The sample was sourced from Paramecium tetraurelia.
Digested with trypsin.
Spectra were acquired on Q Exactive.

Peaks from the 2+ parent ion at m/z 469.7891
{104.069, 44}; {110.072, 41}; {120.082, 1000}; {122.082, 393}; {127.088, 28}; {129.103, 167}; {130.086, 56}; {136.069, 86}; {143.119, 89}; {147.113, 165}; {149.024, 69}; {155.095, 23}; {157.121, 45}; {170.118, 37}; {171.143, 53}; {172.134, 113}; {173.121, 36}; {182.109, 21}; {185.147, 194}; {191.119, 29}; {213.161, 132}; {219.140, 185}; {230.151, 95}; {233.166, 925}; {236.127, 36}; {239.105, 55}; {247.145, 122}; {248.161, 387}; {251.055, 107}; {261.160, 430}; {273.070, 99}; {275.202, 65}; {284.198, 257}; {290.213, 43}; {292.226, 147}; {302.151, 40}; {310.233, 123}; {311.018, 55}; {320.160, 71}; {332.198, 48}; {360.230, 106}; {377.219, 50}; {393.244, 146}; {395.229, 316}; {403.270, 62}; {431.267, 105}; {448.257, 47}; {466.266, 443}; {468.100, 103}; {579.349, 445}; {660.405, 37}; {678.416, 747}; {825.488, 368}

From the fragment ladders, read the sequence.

The precursor sits at m/z 469.7891 with charge 2+, so the neutral mass is 937.564 Da.

y series | from C-terminus | start H2O + H+ (19.018):
y1 147.113: +128.095 = K
y2 248.161: +101.048 = T
y3 395.229: +147.068 = F
y4 466.266: +71.037 = A
y5 579.349: +113.083 = L/I
y6 678.416: +99.067 = V
y7 825.488: +147.072 = F
Whole peptide (MH+) minus the last y ion: 113.08 = L/I

Series: b; read from: N-terminus; start: a proton (1.007):
b2 261.160: +260.153 = a mass that would fit F + L/I
b3 360.230: +99.070 = V

Matched to IFVIAFTK, 937.564 Da calc. The steps do not tell L from I, so the letters chosen there are not shown by the ladders.

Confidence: 99%
Marked peaks: y1 147.113, y2 248.161, y3 395.229, y4 466.266, y5 579.349, y6 678.416, y7 825.488, b2 261.160, b3 360.230, y1-H2O 129.103, y1-NH3 130.086, y2-H2O 230.151, y3-H2O 377.219, y4-H2O 448.257, y6-H2O 660.405, a2 233.166, VI internal 213.161, FV internal 247.145, VIA internal 284.198, AFT-H2O internal 302.151, AFT internal 320.160, IAF internal 332.198, FVIA internal 431.267, imm F 120.082